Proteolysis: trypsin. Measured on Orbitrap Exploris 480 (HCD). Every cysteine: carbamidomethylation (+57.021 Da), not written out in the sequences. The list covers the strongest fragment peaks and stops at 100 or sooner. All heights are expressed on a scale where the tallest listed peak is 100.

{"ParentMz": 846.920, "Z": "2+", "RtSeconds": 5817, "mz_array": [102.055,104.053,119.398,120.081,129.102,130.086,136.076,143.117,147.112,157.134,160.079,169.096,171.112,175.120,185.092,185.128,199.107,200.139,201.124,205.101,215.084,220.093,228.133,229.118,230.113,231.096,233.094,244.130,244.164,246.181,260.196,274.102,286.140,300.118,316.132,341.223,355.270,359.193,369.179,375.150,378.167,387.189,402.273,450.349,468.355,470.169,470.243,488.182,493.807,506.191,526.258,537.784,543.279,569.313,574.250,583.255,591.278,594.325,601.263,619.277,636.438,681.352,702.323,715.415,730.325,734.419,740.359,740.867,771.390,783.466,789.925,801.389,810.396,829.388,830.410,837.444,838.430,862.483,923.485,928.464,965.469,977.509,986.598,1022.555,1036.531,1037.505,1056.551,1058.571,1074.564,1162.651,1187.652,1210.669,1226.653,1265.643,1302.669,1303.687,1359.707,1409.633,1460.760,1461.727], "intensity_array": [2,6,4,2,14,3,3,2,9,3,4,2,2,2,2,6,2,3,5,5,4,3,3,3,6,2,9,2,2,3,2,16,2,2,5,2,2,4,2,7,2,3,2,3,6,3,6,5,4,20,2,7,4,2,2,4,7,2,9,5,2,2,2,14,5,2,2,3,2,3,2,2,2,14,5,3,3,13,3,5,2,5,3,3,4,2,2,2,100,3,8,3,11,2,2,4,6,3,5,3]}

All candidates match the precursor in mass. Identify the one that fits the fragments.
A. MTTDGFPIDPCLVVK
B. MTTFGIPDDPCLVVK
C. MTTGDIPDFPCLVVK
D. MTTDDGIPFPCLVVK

Candidate C, MTTGDIPDFPCLVVK.

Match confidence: 0.99
Explained peaks:
* 104.053 = imm(M)
* 120.081 = imm(F)
* 129.102 = y1-H2O
* 130.086 = y1-NH3
* 147.112 = y1
* 201.124 = internal DI-CO
* 205.101 = a2
* 215.084 = b2-H2O
* 229.118 = internal DI
* 233.094 = b2
* 246.181 = y2
* 274.102 = internal TGD
* 286.140 = internal GDI
* 316.132 = b3-H2O
* 375.150 = internal TTGD
* 387.189 = internal TGDI
* 470.243 = internal PCLV
* 488.182 = b5-H2O
* 506.191 = b5
* 537.784 = y9++
* 569.313 = internal PCLVV
* 591.278 = a6
* 594.325 = y10++
* 601.263 = b6-H2O
* 619.277 = b6
* 715.415 = y6
* 730.325 = internal PDFPCL
* 862.483 = y7
* 977.509 = y8
* 1056.551 = y9-H2O
* 1074.564 = y9
* 1187.652 = y10
* 1302.669 = y11
* 1359.707 = y12